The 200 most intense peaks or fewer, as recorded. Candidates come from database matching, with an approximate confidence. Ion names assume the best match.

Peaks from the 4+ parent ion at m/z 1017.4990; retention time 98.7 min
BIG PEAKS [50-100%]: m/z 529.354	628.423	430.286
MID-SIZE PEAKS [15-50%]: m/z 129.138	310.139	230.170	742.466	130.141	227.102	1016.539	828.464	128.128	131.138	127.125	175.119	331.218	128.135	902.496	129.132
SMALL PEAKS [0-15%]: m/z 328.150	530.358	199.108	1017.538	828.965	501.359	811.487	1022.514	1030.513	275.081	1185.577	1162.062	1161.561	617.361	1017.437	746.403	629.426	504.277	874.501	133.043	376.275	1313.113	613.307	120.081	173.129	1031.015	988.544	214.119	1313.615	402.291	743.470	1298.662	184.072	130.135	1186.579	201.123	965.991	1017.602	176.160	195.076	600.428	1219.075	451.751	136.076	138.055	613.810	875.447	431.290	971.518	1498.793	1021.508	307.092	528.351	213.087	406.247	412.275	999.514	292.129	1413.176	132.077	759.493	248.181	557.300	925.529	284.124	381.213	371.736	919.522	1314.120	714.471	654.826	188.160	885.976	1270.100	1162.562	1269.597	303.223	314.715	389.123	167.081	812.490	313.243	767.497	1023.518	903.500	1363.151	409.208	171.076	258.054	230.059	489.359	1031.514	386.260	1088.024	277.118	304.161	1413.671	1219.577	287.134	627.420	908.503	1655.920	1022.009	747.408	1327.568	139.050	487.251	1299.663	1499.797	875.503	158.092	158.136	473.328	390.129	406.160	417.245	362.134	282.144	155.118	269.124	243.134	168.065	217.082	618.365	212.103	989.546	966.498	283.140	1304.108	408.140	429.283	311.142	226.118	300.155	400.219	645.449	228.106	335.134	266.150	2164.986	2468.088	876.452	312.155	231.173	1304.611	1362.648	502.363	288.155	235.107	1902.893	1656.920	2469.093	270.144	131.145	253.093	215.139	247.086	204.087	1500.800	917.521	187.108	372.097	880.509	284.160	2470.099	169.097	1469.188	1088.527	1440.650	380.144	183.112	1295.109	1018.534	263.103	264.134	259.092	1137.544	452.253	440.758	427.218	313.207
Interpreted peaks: 120.08 imm F | 127.13 tag reporter | 128.13 tag reporter | 128.14 tag reporter | 129.13 tag reporter | 129.14 tag reporter | 130.14 tag reporter | 130.14 tag reporter | 131.14 tag reporter | 131.15 tag reporter | 133.04 imm C(cam) | 136.08 imm Y | 158.09 y1-NH3 | 169.10 internal VS-H2O | 173.13 internal TV-CO | 175.12 y1 | 183.11 internal TV-H2O | 187.11 internal VS | 199.11 internal PE-CO | 201.12 internal TV | 212.10 internal NP | 214.12 internal VN | 215.14 internal EL-CO | 217.08 internal TD | 227.10 internal PE | 228.11 internal PE isotope | 230.17 cleaved tag | 231.17 cleaved tag isotope | 235.11 internal DF-CO | 243.13 internal EL | 247.09 internal NC(cam)-CO | 259.09 internal EE | 263.10 internal DF | 270.14 internal TVS-H2O | 275.08 internal NC(cam) | 277.12 internal FE | 287.13 y2-NH3 | 288.16 internal TVS | 303.22 a1 | 304.16 y2 | 310.14 internal PET-H2O | 311.14 internal PET-H2O isotope | 328.15 internal PET | 331.22 b1 | 389.12 internal NC(cam)N | 400.22 y3-NH3 | 402.29 a2 | 406.16 internal FEE | 412.28 b2-H2O | 417.25 y3 | 427.22 internal PETV | 430.29 b2 | 431.29 b2 isotope | 487.25 y4-NH3 | 501.36 a3 | 502.36 a3 isotope | 504.28 y4 | 529.35 b3 | 530.36 b3 isotope | 600.43 a4 | 617.36 y5 | 618.37 y5 isotope | 628.42 b4 | 629.43 b4 isotope | 714.47 a5 | 742.47 b5 | 743.47 b5 isotope | 746.40 y6 | 747.41 y6 isotope | 828.46 y11++ | 828.97 y11++ isotope | 874.50 a6 | 875.45 y7 | 875.50 a6 isotope | 876.45 y7 isotope | 885.98 y12++ | 902.50 b6 | 903.50 b6 isotope | 965.99 y13++ | 966.50 y13++ isotope | 999.51 b7-NH3 | 1021.51 y14-H2O++ | 1022.01 y14-H2O++ isotope | 1022.51 y8 | 1023.52 y8 isotope | 1030.51 y14++ | 1031.02 y14++ isotope | 1031.51 y14++ 2nd isotope | 1088.02 y15++ | 1088.53 y15++ isotope | 1161.56 y16++ | 1162.06 y16++ isotope | 1162.56 y16++ 2nd isotope | 1185.58 y9 | 1186.58 y9 isotope | 1219.08 y17++ | 1219.58 y17++ isotope | 1269.60 y18++ | 1270.10 y18++ isotope | 1298.66 y10 | 1299.66 y10 isotope | 1304.11 y19-H2O++ | 1304.61 y19-H2O++ isotope | 1313.11 y19++ | 1313.62 y19++ isotope | 1314.12 y19++ 2nd isotope | 1362.65 y20++ | 1363.15 y20++ isotope | 1413.18 y21++ | 1413.67 y21++ isotope | 1469.19 y22-NH3++ | 1655.92 y11 | 1656.92 y11 isotope
Suggested sequence: (tmt)-TVVVNC(cam)NPETVSTDFDEC(cam)DK(tmt)LYFEELSLER (99%)
Modifications: a TMT 6/10/11-plex tag on the N-terminus, carbamidomethylation on C6, carbamidomethylation on C18 and a TMT 6/10/11-plex tag on K20 | Chemical formula: C171[13C]8H278N40[15N]2O61S2 | Mass error: +1.9 ppm | Intensity explained: 77% | Bonds covered: 27 of 29 | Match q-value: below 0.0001 | Protein match: Carbamoyl-phosphate synthase [ammonia], mitochondrial (Cps1, Q8C196) | Residues the ladder does not order: N7-E9

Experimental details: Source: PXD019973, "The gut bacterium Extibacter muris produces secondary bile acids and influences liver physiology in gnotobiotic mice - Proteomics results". Sample: Mus musculus. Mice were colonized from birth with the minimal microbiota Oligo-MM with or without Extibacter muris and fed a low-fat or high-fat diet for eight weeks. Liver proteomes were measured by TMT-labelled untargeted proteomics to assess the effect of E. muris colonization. Liver lysed in urea/CHAPS buffer, desalted, TMT-10-plex labelled; nano-UPLC (C18, 150 min gradient) on Q Exactive HF; search against mouse UniProt in ProteomeDiscoverer 2.2. Experimental condition: material: liver. Digestion enzyme: trypsin. Instrument of acquisition: Q Exactive HF.